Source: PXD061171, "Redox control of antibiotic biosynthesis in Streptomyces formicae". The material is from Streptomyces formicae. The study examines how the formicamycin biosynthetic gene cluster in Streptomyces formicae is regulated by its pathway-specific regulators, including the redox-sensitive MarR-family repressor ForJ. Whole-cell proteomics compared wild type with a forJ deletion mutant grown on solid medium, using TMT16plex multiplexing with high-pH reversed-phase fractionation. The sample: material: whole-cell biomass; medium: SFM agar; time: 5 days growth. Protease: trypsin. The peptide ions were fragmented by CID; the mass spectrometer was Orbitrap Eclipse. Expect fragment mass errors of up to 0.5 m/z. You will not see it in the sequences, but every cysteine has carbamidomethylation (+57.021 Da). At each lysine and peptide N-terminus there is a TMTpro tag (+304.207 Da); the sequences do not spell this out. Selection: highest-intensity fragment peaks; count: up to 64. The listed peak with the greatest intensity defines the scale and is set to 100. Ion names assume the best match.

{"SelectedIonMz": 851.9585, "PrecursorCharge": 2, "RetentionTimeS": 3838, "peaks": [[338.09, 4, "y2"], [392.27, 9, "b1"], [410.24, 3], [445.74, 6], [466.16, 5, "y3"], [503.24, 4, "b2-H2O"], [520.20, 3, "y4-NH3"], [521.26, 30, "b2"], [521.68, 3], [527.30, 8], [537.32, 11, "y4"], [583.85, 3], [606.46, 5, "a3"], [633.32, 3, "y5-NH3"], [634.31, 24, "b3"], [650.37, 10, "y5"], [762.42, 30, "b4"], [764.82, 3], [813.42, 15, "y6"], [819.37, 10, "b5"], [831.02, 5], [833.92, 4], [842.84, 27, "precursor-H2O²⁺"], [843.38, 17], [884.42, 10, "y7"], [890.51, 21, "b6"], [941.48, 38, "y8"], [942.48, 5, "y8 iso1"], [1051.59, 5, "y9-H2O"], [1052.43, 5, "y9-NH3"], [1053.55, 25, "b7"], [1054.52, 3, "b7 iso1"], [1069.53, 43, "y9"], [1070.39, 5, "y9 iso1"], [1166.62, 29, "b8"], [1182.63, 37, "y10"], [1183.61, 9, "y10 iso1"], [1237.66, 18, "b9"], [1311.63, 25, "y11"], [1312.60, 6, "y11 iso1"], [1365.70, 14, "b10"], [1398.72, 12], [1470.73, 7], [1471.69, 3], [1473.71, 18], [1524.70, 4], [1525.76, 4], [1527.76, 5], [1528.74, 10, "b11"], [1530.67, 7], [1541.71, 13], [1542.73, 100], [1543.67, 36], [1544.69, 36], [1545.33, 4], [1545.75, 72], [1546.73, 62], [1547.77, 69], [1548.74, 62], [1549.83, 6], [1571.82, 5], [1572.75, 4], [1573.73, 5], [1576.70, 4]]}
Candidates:
#1 SEIQGAYLAQYR | high, 99%
Calculated monoisotopic mass: 1701.9011 Da | Error: +0.8 ppm | Matched intensity: 46% | Bonds covered: 11 of 11 | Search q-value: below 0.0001